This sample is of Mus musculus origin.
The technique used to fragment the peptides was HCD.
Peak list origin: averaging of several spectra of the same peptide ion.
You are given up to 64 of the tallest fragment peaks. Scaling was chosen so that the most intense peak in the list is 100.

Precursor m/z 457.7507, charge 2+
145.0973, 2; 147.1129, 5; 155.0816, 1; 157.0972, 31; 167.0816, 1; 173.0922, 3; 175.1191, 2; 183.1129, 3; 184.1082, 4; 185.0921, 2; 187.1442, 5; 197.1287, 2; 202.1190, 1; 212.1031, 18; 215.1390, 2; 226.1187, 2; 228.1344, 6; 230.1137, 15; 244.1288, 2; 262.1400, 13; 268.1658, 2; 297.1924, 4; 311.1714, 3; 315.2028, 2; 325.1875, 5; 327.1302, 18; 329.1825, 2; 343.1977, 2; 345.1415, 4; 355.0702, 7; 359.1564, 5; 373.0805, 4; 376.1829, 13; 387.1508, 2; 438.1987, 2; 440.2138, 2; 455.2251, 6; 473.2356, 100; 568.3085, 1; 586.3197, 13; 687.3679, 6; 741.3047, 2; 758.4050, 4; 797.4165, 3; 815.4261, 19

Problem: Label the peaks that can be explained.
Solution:
internal AT-CO: 145.0973
y1: 147.1129
internal AT-H2O: 155.0816
b2: 157.0972
internal AT: 173.0922
internal PN-CO: 184.1082
internal TL-CO: 187.1442
internal TL-H2O: 197.1287
internal PN: 212.1031
internal TL: 215.1390
b3: 228.1344
internal GAT: 230.1137
y2-H2O: 244.1288
y2: 262.1400
b4-H2O: 311.1714
internal LPN: 325.1875
internal PND: 327.1302
b4: 329.1825
internal GATL: 343.1977
y3-NH3: 359.1564
y3: 376.1829
internal LPND: 440.2138
y4-H2O: 455.2251
y4: 473.2356
y5-H2O: 568.3085
y5: 586.3197
y6: 687.3679
y7: 758.4050
y8-H2O: 797.4165
y8: 815.4261

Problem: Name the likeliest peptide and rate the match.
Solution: VGATLPNDK
Confidence: 0.99

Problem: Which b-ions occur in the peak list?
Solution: b2, b3 and b4.

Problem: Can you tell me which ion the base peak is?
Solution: What appears at m/z 473.2356 is y4, namely the last 4 residues (PNDK), charge 1+.